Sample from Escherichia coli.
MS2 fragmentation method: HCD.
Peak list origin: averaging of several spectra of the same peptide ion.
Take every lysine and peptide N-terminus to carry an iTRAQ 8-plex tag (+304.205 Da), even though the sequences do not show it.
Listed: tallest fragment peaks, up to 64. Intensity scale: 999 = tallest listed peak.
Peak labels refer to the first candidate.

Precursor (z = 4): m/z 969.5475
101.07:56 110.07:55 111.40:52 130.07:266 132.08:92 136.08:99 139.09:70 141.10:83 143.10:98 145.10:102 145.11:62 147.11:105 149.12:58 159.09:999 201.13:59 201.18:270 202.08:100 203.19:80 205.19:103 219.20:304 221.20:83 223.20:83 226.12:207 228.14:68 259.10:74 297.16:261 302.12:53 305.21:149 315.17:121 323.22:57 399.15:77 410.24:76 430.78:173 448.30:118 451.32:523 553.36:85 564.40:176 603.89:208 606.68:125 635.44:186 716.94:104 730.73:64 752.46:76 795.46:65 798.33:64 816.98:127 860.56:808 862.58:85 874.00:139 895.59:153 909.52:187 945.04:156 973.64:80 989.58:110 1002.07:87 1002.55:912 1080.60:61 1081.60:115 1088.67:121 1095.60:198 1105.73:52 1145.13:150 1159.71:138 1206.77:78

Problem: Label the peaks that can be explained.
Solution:
m/z 159.09: imm W
m/z 1002.55: b_14^2
m/z 860.56: y_5
m/z 451.32: y_1
m/z 297.16: internal PQA
m/z 603.89: b_6^2
m/z 226.12: internal PQ
m/z 1095.60: b_15^2
m/z 909.52: b_12^2
m/z 635.44: y_3
m/z 564.40: y_2
m/z 430.78: y_5^2
m/z 945.04: b_13^2
m/z 895.59: b_3
m/z 1145.13: b_16^2
m/z 305.21: cleaved tag
m/z 874.00: b_11^2
m/z 1159.71: y_8
m/z 816.98: b_10^2
m/z 315.17: internal LNS
m/z 1088.67: y_7
m/z 448.30: b_3^2
m/z 716.94: b_8^2
m/z 202.08: internal NS
m/z 553.36: b_5^2
m/z 973.64: y_6
m/z 1206.77: b_6
m/z 410.24: internal LPQA
m/z 752.46: b_9^2
m/z 228.14: internal LN
m/z 201.13: internal SL
m/z 101.07: imm Q
m/z 302.12: internal DW
m/z 1105.73: b_5

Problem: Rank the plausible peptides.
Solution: TGKPITPEAENAADWVLNSLADLPQAIK [0.99]

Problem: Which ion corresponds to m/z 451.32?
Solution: m/z 451.32 is labelled y_1, which refers to the last residue (K), charge 1+.

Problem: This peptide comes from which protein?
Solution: D-glycero-beta-D-manno-heptose-1,7-bisphosphate 7-phosphatase (gmhB, P63228), residues 157 to 184.

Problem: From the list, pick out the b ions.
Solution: b3, b5, b6, b8, b9, b10, b11, b12, b13, b14, b15 and b16.